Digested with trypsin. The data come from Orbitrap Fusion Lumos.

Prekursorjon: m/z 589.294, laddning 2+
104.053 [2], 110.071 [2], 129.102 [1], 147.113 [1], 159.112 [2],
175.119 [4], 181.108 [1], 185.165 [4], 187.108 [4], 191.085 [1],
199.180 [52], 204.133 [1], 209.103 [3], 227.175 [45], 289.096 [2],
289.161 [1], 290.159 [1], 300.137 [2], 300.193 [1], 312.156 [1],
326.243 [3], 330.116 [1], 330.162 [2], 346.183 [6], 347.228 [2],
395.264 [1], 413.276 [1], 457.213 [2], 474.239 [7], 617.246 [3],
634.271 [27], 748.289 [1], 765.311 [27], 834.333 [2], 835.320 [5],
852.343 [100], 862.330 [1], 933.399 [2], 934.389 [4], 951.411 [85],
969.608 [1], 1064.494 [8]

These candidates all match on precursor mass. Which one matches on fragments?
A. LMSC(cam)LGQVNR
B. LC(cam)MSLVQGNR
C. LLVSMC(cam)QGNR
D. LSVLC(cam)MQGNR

Choice C (LLVSMC(cam)QGNR). Per candidate, the matched b and y ions number 3 for A, 5 for B, 12 for C and 8 for D.

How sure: secure, 99%
Peak annotations:
175.119 → y1
289.161 → y2
346.183 → y3
474.239 → y4
634.271 → y5
765.311 → y6
852.343 → y7
951.411 → y8
1064.494 → y9
227.175 → b2
326.243 → b3
413.276 → b4
457.213 → y4-NH3
617.246 → y5-NH3
748.289 → y6-NH3
834.333 → y7-H2O
835.320 → y7-NH3
933.399 → y8-H2O
934.389 → y8-NH3
395.264 → b4-H2O
199.180 → a2
159.112 → internal VS-CO
187.108 → internal VS
289.096 → internal C(cam)Q
300.193 → internal LVS
104.053 → imm(M)